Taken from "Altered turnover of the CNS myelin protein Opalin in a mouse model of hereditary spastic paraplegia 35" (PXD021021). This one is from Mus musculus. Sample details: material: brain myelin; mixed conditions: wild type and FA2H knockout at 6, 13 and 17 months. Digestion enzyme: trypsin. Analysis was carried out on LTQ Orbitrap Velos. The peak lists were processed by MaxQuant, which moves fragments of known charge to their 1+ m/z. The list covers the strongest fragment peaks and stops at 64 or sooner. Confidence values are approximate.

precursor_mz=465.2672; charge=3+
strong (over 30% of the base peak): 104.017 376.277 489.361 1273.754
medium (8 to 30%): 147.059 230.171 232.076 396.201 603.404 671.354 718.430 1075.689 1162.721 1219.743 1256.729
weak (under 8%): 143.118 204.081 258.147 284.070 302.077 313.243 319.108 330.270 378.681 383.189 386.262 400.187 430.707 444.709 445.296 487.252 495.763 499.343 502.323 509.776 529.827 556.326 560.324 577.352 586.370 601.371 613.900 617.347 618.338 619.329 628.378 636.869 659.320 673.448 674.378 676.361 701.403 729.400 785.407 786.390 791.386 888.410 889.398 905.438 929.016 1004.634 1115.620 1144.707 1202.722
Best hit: C[+71.0371]GSK[+229.1629]DNIK[+229.1629] (confidence 99%)
Modified residues: propionamide on C1, a TMT 6/10/11-plex tag on K4 and a TMT 6/10/11-plex tag on K8 | Monoisotopic mass: 1392.7801 Da | Intensity explained: 53% | Cleavages seen: 7 of 7 | Observed mass: 1392.780 Da
Labelled peaks:
* 376.277 = y(1)
* 489.361 = y(2)
* 147.059 = a(1)
* 1219.743 = y(7)
* 230.171 = cleaved tag
* 718.430 = y(4)
* 1162.721 = y(6)
* 603.404 = y(3)
* 1075.689 = y(5)
* 232.076 = b(2)
* 396.201 = b(5)^2
* 617.347 = int GSK[+229.1629]D
* 888.410 = b(6)-NH3
* 319.108 = b(3)
* 204.081 = a(2)
* 502.323 = int GSK[+229.1629]
* 676.361 = b(4)
* 560.324 = int SK[+229.1629]D
* 1202.722 = y(7)-NH3
* 791.386 = b(5)
* 701.403 = y(4)-NH3
* 1144.707 = y(6)-H2O
* 444.709 = b(6)-NH3^2
* 905.438 = b(6)
* 445.296 = int SK[+229.1629]
* 601.371 = y(7)-H2O^2